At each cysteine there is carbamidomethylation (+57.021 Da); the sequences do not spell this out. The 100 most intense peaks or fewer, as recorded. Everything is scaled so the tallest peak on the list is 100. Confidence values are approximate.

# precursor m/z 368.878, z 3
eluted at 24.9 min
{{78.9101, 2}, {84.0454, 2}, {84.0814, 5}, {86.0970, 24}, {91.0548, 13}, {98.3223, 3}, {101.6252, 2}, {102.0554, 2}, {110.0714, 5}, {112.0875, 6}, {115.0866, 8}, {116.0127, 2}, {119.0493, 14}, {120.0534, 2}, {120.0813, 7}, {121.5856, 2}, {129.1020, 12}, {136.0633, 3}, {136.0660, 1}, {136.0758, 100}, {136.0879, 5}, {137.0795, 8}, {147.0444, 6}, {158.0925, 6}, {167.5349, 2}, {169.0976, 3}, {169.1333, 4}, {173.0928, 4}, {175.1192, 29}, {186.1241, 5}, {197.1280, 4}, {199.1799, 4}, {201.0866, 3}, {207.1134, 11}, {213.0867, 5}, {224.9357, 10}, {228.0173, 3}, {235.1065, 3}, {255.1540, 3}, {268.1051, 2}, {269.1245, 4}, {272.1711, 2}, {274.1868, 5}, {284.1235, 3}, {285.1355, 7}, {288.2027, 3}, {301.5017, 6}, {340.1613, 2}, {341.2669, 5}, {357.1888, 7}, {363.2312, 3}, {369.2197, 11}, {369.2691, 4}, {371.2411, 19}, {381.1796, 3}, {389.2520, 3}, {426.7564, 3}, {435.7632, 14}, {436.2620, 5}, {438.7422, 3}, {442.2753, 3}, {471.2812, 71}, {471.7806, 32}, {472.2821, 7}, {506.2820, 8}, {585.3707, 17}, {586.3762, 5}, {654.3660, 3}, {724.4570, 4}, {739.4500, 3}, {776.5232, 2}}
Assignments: 175.1192 is y1+ +R | 288.2027 is y2+ +L | 389.2520 is y3+ +T | 585.3707 is y5+ +PV | 371.2411 is y6++ +R | 435.7632 is y7++ +E | 471.2812 is y8++ +A | 235.1065 is b2+ +YA | 158.0925 is y1-NH3+ | 186.1241 is y3-H2O++ | 426.7564 is y7-H2O++ | 207.1134 is a2+ | 169.1333 is internal PV-CO | 173.0928 is internal AE-CO | 197.1280 is internal PV | 201.0866 is internal AE | 357.1888 is internal AER | 84.0454 is imm(E-H2O) | 86.0970 is imm(L/I) | 102.0554 is imm(E) | 112.0875 is imm(R-NH3) | 136.0758 is imm(Y) | 137.0795 is imm(Y) isotope | 436.2620 is y7++ isotope | 471.7806 is y8++ isotope | 472.2821 is y8++ 2nd isotope | 586.3762 is y5+ isotope
Candidate peptides:
* YAERPVTLR | 0.99
Modifications: none; Chemical formula: C49H81N15O14; Matched intensity: 66%; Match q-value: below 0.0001; From protein: SpoIIE family protein phosphatase (OGH68_23625, A0ABY6IDY9); Protein positions: 561-569; Protein's organism: Streptomyces peucetius; Observed mass: 1103.612 Da

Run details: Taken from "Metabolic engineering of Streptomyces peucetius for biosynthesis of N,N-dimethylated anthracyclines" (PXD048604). The sample was taken from Streptomyces peucetius subsp. caesius. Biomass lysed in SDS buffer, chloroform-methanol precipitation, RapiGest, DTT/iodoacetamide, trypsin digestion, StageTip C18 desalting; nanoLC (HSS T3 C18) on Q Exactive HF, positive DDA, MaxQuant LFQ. Proteolytic enzyme: trypsin. Instrument and fragmentation method: Q Exactive HF, HCD.